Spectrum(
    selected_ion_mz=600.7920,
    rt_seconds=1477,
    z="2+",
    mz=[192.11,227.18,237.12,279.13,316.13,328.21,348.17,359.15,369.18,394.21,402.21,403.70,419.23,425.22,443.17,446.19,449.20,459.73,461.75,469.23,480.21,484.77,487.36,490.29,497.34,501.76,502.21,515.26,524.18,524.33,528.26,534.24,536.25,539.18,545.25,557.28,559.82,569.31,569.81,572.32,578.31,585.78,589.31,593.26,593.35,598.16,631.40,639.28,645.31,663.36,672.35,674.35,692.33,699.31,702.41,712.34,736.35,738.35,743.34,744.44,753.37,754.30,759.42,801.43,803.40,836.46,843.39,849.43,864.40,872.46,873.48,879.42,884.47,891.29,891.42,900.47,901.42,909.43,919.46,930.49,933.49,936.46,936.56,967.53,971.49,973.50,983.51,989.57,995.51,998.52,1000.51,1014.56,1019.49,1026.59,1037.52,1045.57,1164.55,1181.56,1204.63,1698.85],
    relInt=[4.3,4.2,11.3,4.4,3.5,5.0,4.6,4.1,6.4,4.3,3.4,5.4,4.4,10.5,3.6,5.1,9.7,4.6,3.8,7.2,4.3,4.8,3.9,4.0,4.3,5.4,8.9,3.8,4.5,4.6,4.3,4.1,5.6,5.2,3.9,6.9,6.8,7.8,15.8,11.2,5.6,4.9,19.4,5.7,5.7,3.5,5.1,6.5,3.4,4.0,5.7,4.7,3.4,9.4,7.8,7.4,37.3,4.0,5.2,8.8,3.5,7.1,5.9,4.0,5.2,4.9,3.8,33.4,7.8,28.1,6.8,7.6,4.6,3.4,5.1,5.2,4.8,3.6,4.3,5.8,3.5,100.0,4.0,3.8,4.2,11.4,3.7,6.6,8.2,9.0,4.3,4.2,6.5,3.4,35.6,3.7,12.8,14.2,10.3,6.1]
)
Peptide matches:
1. YTSLM(ox)WVER	near certain
Chemical formula: C54H81N13O16S
Mass error: +4.1 ppm
Backbone bonds with an ion: 5 of 8
Order not fixed by the main ion series: W6-R9
Assignments:
237.12 → a2
425.22 → y6++
459.73 → y7-H2O++
534.24 → int. SLM(ox)W
589.31 → y4
672.35 → y5-CH4SO
736.35 → y5
849.43 → y6
872.46 → y7-CH4SO
879.42 → b7-H2O
936.46 → y7
1037.52 → y8

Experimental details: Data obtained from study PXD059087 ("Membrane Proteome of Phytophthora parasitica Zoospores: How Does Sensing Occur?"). The sample was prepared from Phytophthora nicotianae. The sample: material: zoospore flagella membrane fraction; time: zoospore stage; medium: V8 liquid medium, then 2% water agar for 7 days, zoospores released in water; extract: membrane-enriched (Mem-PER), SDS-PAGE gel band in-gel tryptic digest. enzyme=trypsin. The spectra were recorded on timsTOF Pro.